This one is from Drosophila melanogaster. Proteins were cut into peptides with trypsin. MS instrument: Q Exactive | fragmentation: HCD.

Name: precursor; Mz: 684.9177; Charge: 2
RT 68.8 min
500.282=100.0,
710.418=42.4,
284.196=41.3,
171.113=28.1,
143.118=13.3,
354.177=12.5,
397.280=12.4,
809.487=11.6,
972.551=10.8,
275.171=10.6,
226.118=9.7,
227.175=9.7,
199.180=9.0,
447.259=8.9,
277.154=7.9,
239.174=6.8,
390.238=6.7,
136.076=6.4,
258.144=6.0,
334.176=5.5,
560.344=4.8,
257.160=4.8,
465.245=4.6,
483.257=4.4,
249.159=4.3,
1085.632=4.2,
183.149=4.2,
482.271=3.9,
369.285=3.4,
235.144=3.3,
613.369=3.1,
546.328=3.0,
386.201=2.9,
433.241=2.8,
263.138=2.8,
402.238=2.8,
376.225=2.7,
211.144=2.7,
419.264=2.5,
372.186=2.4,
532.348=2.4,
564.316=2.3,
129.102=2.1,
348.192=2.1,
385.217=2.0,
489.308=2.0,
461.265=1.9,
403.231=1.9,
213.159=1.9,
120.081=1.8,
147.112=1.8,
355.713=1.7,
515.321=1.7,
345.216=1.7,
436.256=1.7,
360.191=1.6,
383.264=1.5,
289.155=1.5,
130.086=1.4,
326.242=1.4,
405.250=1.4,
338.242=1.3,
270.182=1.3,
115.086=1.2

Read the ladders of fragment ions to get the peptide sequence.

The neutral mass calculated from the precursor m/z 684.9177 and charge 2+ is 1367.821 Da.

Start at 19.018 (water plus a proton) and follow the y series from the C-terminus:
y1 147.112: +128.094 = K
y2 275.171: +128.059 = Q
y3 403.231: +128.060 = Q
y4 500.282: +97.051 = P
y5 613.369: +113.087 = L/I
y6 710.418: +97.049 = P
y7 809.487: +99.069 = V
y8 972.551: +163.064 = Y
y9 1085.632: +113.081 = L/I
Remaining mass between the last y ion and MH+: 283.20 = a gap, not read here

b series, N-terminal end first, starting from the mass of a proton (1.007):
b2 171.113: +170.106 = possibly A + V, or G + L/I
b3 284.196: +113.083 = L/I
b4 397.280: +113.084 = L/I
b5 560.344: +163.064 = Y

The steps fix [170.106]LLYVPLPQQK, where a mass stands for residues that they leave open. Any L could be I.

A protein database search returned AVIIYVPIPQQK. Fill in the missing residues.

170.106: AV, 170.106 by calculation
The peptide's calculated mass is 1367.818 Da.

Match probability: 99%
Assignments:
| m/z | ion |
|---|---|
| 129.102 | y1-H2O |
| 130.086 | y1-NH3 |
| 136.076 | imm Y |
| 143.118 | a2 |
| 147.112 | y1 |
| 171.113 | b2 |
| 183.149 | int. PI-CO |
| 199.180 | int. II-CO |
| 211.144 | int. PI |
| 213.159 | int. VI |
| 226.118 | int. PQ |
| 227.175 | int. II |
| 235.144 | int. YV-CO |
| 249.159 | int. IY-CO |
| 257.160 | y2-H2O |
| 258.144 | y2-NH3 |
| 263.138 | int. YV |
| 275.171 | y2 |
| 277.154 | int. IY |
| 284.196 | b3 |
| 326.242 | int. VII |
| 354.177 | int. PQQ |
| 355.713 | y6^2 |
| 360.191 | int. YVP |
| 369.285 | a4 |
| 376.225 | int. IYV |
| 385.217 | y3-H2O |
| 386.201 | y3-NH3 |
| 390.238 | int. IIY |
| 397.280 | b4 |
| 403.231 | y3 |
| 405.250 | y7^2 |
| 436.256 | int. PIPQ |
| 482.271 | y4-H2O |
| 483.257 | y4-NH3 |
| 489.308 | int. VIIY |
| 500.282 | y4 |
| 532.348 | a5 |
| 560.344 | b5 |
| 564.316 | int. PIPQQ |
| 613.369 | y5 |
| 710.418 | y6 |
| 809.487 | y7 |
| 972.551 | y8 |
| 1085.632 | y9 |